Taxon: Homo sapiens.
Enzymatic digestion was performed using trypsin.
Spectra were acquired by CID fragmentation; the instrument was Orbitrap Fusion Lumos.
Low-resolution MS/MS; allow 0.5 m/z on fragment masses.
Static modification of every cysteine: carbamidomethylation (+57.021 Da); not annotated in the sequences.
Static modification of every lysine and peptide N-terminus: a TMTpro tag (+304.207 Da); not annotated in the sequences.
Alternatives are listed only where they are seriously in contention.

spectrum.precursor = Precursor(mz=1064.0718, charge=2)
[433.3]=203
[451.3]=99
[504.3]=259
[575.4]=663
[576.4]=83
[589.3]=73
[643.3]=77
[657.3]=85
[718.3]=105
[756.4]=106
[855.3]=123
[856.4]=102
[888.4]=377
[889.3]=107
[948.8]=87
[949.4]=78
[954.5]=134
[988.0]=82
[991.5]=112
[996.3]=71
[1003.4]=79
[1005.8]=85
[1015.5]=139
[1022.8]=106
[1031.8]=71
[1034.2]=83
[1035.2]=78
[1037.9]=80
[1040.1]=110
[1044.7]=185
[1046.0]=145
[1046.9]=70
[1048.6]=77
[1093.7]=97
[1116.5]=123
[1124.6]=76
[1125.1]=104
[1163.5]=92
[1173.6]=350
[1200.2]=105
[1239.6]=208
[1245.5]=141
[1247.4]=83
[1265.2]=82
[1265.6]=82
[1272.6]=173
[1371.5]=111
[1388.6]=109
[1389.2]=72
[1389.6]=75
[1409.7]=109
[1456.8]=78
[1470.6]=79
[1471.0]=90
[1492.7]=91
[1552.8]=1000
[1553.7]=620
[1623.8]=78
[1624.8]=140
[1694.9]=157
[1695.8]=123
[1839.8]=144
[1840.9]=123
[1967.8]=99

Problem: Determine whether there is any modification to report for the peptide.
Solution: Nope.

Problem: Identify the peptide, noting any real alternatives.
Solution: QAAPPIELDAVWEDIR, almost certain, 99%

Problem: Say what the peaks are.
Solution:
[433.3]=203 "b1"
[451.3]=99 "unassigned"
[504.3]=259 "b2"
[575.4]=663 "b3"
[576.4]=83 "b3+i"
[589.3]=73 "unassigned"
[643.3]=77 "unassigned"
[657.3]=85 "unassigned"
[718.3]=105 "y5"
[756.4]=106 "unassigned"
[855.3]=123 "unassigned"
[856.4]=102 "unassigned"
[888.4]=377 "y7"
[889.3]=107 "y7+i"
[948.8]=87 "unassigned"
[949.4]=78 "unassigned"
[954.5]=134 "unassigned"
[988.0]=82 "unassigned"
[991.5]=112 "unassigned"
[996.3]=71 "unassigned"
[1003.4]=79 "y8"
[1005.8]=85 "unassigned"
[1015.5]=139 "unassigned"
[1022.8]=106 "unassigned"
[1031.8]=71 "unassigned"
[1034.2]=83 "unassigned"
[1035.2]=78 "unassigned"
[1037.9]=80 "unassigned"
[1040.1]=110 "unassigned"
[1044.7]=185 "unassigned"
[1046.0]=145 "unassigned"
[1046.9]=70 "unassigned"
[1048.6]=77 "unassigned"
[1093.7]=97 "unassigned"
[1116.5]=123 "y9"
[1124.6]=76 "b8"
[1125.1]=104 "unassigned"
[1163.5]=92 "unassigned"
[1173.6]=350 "unassigned"
[1200.2]=105 "unassigned"
[1239.6]=208 "b9"
[1245.5]=141 "y10"
[1247.4]=83 "unassigned"
[1265.2]=82 "unassigned"
[1265.6]=82 "unassigned"
[1272.6]=173 "unassigned"
[1371.5]=111 "unassigned"
[1388.6]=109 "unassigned"
[1389.2]=72 "unassigned"
[1389.6]=75 "unassigned"
[1409.7]=109 "b11"
[1456.8]=78 "unassigned"
[1470.6]=79 "unassigned"
[1471.0]=90 "unassigned"
[1492.7]=91 "unassigned"
[1552.8]=1000 "y13"
[1553.7]=620 "y13+i"
[1623.8]=78 "y14"
[1624.8]=140 "unassigned"
[1694.9]=157 "y15"
[1695.8]=123 "y15+i"
[1839.8]=144 "b14"
[1840.9]=123 "b14+i"
[1967.8]=99 "unassigned"